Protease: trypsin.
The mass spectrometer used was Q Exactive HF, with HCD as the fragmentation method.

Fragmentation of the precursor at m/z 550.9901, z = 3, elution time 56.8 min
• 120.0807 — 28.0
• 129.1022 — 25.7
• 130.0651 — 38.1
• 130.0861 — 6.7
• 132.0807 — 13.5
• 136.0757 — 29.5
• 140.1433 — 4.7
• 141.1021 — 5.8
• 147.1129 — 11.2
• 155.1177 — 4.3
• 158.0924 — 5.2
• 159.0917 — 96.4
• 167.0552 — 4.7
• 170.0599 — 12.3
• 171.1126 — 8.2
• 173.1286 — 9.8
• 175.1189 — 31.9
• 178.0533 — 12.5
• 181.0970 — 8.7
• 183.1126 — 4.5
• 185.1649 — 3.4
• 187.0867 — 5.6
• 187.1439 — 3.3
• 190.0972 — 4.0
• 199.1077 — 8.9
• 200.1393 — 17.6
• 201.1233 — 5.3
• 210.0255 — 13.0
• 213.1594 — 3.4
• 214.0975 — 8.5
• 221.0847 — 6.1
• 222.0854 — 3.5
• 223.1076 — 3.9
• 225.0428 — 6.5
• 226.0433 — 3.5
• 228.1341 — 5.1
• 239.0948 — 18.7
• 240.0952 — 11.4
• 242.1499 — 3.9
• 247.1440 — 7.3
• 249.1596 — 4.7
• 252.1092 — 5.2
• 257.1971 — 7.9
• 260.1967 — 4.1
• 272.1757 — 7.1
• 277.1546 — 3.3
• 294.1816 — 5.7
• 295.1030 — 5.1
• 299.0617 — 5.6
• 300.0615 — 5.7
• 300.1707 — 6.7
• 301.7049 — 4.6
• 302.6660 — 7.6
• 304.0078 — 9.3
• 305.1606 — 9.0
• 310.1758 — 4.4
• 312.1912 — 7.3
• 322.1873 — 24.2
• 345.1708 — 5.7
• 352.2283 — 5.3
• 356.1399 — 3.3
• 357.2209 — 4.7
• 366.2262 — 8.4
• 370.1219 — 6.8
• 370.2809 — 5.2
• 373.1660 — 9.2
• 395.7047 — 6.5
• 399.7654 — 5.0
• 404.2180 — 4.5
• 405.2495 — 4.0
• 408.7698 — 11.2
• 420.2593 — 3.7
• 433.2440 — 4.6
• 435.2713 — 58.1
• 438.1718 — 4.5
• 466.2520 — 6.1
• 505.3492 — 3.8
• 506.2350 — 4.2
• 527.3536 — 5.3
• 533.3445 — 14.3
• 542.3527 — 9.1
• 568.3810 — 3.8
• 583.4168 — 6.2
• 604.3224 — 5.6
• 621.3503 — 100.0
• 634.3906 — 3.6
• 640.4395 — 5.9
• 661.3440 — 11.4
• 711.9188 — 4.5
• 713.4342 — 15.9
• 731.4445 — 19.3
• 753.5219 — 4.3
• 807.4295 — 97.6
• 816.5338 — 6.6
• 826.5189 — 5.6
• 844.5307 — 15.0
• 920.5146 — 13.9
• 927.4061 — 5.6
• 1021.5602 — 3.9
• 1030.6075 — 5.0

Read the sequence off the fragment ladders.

In neutral form, the 3+ precursor at m/z 550.9901 has a mass of 1649.948 Da.

y ladder (C-terminus first), start = water + proton (19.018):
y1 175.1189: +156.1011 = R
y2 322.1873: +147.0684 = F
y3 435.2713: +113.0840 = L/I
y4 621.3503: +186.0790 = W
y5 807.4295: +186.0792 = W
y6 920.5146: +113.0851 = L/I
y7 1021.5602: +101.0456 = T
The whole peptide (MH+) lies 629.40 above the last y ion, matching an open gap

The b series goes from the N-terminus, and its starting value is a proton (1.007):
b2 257.1971: +256.1898 = perhaps K + K
b3 370.2809: +113.0838 = L/I
b4 533.3445: +163.0636 = Y
b6 731.4445: +198.1000 = tentatively P + T, order unknown
b7 844.5307: +113.0862 = L/I
b8 1030.6075: +186.0768 = W

The complement of y 1021.5602 lies 97.06 from b 533.3445: P

From these steps alone: (256.1898 Da)LYPTLWWLFR. L stands for leucine or isoleucine, which have the same mass.

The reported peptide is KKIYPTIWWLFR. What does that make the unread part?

256.1898 Da is KK, whose residues add up to 256.190.
Whole peptide: calculated 1649.945 Da, measured 1649.948.

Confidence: almost certain
Identified fragments: 120.0807 Imm-F, 129.1022 b2++, 136.0757 Imm-Y, 158.0924 y1-NH3, 159.0917 Imm-W, 171.1126 int(PT-CO), 175.1189 y1, 181.0970 int(PT-H2O), 199.1077 int(PT), 249.1596 int(IY-CO), 257.1971 b2, 272.1757 int(IW-CO), 277.1546 int(IY), 294.1816 int(PTI-H2O), 300.1707 int(IW), 302.6660 y4-NH3++, 305.1606 y2-NH3, 312.1912 int(PTI), 322.1873 y2, 345.1708 int(WW-CO), 357.2209 b6-H2O++, 366.2262 b6++, 370.2809 b3, 373.1660 int(WW), 395.7047 y5-NH3++, 404.2180 y5++, 405.2495 int(KIY), 435.2713 y3, 505.3492 a4, 533.3445 b4, 604.3224 y4-NH3, 621.3503 y4, 713.4342 b6-H2O, 731.4445 b6, 807.4295 y5, 816.5338 a7, 826.5189 b7-H2O, 844.5307 b7, 920.5146 y6, 1021.5602 y7, 1030.6075 b8